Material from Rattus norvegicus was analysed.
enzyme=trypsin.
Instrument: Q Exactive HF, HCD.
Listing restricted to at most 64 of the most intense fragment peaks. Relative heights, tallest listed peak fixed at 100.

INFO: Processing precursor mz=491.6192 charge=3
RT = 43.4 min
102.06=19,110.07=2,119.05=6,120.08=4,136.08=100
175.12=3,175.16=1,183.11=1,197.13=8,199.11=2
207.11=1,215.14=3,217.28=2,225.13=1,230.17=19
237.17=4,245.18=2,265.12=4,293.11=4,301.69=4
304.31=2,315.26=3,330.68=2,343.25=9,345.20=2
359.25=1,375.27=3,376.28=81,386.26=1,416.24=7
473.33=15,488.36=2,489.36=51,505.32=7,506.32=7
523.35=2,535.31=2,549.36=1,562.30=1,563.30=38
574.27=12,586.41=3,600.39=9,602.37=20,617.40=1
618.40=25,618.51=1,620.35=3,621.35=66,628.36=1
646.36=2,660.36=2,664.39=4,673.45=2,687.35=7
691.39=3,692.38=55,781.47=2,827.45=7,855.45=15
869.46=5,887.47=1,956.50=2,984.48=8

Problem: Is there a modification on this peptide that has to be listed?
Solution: Yes, modified as follows: a TMT 6/10/11-plex tag on the N-terminus and a TMT 6/10/11-plex tag on K8.

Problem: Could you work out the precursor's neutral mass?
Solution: 1471.836 Da, i.e. (m/z − 1.00728) × 3.

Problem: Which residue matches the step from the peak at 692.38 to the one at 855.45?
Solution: Gap 163.07: tyrosine (Y), residue mass 163.06.

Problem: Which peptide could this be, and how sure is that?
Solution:
#1 [TMT6plex]-LYDAYELK[TMT6plex] [0.99]

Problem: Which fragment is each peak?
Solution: 136.08 (imm. Y) | 376.28 (y1) | 621.35 (b3) | 692.38 (b4) | 489.36 (y2) | 618.40 (y3) | 230.17 (whole tag) | 102.06 (imm. E) | 855.45 (b5) | 343.25 (b1) | 600.39 (y3-H2O) | 984.48 (b6) | 506.32 (b2) | 827.45 (a5) | 664.39 (a4) | 293.11 (internal-YE) | 265.12 (internal-YE-CO) | 315.26 (a1) | 956.50 (a6) | 245.18 (y2++) | 781.47 (y4) | 359.25 (y1-NH3)

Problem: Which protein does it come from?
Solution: Annexin A5 (Anxa5, P14668), residues 88 to 95.

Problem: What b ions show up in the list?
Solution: b1, b2, b3, b4, b5 and b6.

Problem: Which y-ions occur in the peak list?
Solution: y1, y2, y3 and y4.